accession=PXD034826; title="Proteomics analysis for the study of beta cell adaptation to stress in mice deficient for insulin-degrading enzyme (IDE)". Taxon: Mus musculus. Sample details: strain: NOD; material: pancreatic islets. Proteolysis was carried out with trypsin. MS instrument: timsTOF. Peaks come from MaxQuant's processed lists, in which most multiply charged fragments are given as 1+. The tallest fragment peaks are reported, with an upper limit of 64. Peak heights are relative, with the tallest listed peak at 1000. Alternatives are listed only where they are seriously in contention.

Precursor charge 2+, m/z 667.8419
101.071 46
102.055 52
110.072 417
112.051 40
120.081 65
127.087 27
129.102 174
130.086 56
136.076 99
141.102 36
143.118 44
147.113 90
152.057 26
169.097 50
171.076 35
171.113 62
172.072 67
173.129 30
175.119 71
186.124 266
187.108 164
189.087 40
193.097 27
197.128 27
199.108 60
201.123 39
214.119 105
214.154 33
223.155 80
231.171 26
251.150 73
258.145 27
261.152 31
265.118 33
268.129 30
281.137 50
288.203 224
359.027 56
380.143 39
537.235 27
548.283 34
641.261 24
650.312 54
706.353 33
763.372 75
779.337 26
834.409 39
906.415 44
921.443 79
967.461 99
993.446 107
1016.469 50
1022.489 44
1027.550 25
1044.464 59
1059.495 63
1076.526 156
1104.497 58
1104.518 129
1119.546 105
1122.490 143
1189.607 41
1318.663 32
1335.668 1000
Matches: unidentified
Neutral mass: 1333.669 Da